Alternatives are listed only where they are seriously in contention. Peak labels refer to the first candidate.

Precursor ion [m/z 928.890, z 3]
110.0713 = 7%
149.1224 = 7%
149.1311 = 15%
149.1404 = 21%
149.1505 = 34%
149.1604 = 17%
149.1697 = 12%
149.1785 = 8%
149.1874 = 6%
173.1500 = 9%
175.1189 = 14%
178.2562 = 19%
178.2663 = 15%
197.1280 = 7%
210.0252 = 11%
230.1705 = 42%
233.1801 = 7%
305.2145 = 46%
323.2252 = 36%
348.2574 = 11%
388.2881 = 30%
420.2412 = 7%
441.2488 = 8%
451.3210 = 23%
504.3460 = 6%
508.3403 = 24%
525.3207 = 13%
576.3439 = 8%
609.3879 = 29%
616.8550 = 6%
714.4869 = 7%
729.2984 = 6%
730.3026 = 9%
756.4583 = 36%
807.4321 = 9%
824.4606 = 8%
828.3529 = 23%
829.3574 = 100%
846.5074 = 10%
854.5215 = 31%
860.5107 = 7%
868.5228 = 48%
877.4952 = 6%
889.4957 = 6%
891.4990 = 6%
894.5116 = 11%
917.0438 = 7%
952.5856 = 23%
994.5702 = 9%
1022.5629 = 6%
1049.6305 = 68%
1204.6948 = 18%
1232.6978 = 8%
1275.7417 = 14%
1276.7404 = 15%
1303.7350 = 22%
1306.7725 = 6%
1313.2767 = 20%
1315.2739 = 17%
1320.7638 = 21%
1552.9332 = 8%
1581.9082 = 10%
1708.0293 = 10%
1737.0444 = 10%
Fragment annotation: 305.2145 whole tag; 420.2412 b1; 441.2488 internal-PPVF; 451.3210 y1; 508.3403 y2; 525.3207 y7++; 576.3439 b2; 609.3879 y3; 616.8550 b8++; 714.4869 internal-PIAK[TMTpro]; 756.4583 y4; 807.4321 b4-NH3; 824.4606 b4; 868.5228 b10++; 917.0438 b11++; 952.5856 y6; 994.5702 a6; 1022.5629 b6; 1049.6305 y7; 1204.6948 a8; 1232.6978 b8; 1275.7417 a9; 1276.7404 a9 isotope; 1303.7350 b9
Putative peptide: [TMTpro]-DRTFPTPIAK[TMTpro]PPVFTGK[TMTpro]
Confidence: confident
Other possibilities: none close
PTMs: a TMTpro tag on the N-terminus, a TMTpro tag on K10 and a TMTpro tag on K17
Elemental formula: C112[13C]21H213N25[15N]6O32
Calculated mass: 2783.6520 Da
Intensity explained: 42%
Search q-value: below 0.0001
Protein's organism: Mus musculus
Neutral mass: 2783.648 Da

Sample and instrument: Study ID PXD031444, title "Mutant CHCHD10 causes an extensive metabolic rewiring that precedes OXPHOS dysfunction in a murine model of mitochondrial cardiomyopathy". Species sampled: Mus musculus. The study asks how mutant CHCHD10 drives metabolic rewiring and the mitochondrial integrated stress response in the heart before bioenergetic failure. Heart tissue from CHCHD10 knock-in mutant mice and wild-type controls was profiled by proteomics. The sample: material: heart. The digesting enzyme was trypsin. Instrument: Orbitrap Fusion Lumos; fragmentation: HCD.